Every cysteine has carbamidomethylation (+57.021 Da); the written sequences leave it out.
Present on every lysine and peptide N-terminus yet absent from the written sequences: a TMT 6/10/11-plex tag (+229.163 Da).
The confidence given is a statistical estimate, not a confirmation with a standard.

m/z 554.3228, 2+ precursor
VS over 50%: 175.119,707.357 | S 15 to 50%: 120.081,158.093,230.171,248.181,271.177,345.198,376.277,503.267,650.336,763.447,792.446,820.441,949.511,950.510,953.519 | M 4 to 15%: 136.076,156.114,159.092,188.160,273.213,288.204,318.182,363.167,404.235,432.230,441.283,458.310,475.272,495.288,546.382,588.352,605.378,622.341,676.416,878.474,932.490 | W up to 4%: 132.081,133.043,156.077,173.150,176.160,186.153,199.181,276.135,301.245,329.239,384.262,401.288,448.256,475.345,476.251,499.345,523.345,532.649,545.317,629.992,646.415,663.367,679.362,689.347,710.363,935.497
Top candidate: DSAFGLLR
Confidence: 0.99
Mods: only the fixed ones | Theoretical neutral mass: 1106.6287 Da | Error: +2.1 ppm | Matched intensity: 68% | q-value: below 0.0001 | Source protein: Serotransferrin (Tf, Q921I1) | Residues: 316-323 | Organism: Mus musculus | Observed mass: 1106.631 Da | Residues the ladder does not order: none
Ion assignments:
707.357	b5
175.119	y1
763.447	y7
230.171	cleaved tag
820.441	b6
503.267	b3
120.081	F immonium
792.446	a6
650.336	b4
345.198	b1
158.093	y1-NH3
271.177	y2-NH3
432.230	b2
475.272	a3
622.341	a4
288.204	y2
404.235	a2
605.378	y5
458.310	y4
676.416	y6
363.167	int(SAFG)
588.352	y5-NH3
318.182	int(FGL)
441.283	y4-NH3
679.362	a5
545.317	prec-H2O^2+
384.262	y3-NH3
401.288	y3
689.347	b5-H2O
276.135	int(AFG)

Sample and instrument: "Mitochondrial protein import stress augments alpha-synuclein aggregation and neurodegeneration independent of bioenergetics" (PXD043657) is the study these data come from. The analysed material came from Mus musculus. The sample: material: spinal cord, Triton X-100 insoluble fraction; extract: 0.5% Triton X-100 insoluble fraction. Proteins were proteolysed with trypsin. MS/MS acquired on Orbitrap Fusion Lumos.